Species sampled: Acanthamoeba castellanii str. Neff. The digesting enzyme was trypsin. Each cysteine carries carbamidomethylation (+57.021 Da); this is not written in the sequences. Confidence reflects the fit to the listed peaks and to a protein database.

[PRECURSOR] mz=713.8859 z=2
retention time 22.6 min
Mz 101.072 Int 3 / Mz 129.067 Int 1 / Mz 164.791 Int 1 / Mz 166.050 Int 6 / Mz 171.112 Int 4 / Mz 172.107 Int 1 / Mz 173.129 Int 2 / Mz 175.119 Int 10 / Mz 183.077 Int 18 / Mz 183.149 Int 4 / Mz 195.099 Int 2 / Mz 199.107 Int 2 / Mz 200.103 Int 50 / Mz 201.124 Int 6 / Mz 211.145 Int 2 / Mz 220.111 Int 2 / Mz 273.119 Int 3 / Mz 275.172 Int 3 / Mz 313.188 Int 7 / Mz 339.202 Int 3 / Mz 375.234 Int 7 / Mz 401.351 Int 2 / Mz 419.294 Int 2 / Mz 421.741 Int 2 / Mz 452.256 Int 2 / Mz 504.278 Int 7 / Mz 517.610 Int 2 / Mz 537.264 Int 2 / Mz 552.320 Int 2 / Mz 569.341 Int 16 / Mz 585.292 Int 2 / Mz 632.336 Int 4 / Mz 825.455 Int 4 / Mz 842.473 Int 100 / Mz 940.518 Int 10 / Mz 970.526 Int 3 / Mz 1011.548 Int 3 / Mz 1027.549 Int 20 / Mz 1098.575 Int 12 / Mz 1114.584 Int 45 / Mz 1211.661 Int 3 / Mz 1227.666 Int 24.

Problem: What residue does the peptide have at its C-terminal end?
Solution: R, arginine.

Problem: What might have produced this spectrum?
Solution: AQLSGQPLQESIR, 99%

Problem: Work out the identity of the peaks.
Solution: 101.072 = immonium Q, 172.107 = a2, 173.129 = LS-28 internal, 175.119 = y1, 183.077 = b2-17, 183.149 = PL-28 internal, 200.103 = b2, 201.124 = LS internal, 211.145 = PL internal, 273.119 = SGQ internal, 313.188 = b3, 339.202 = QPL internal, 375.234 = y3, 421.741 = y7^2, 504.278 = y4, 585.292 = b6, 632.336 = y5, 825.455 = y7-17, 842.473 = y7, 970.526 = y8, 1027.549 = y9, 1114.584 = y10, 1227.666 = y11

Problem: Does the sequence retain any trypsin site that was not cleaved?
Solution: There are none.

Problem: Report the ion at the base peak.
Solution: It is y7 at m/z 842.473: the last 7 residues (PLQESIR), charge 1+.

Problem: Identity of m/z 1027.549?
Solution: Assignment for m/z 1027.549: y9, i.e. the last 9 residues (GQPLQESIR), charge 1+.

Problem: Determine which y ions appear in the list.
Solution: y1, y3, y4, y5, y7, y8, y9, y10 and y11.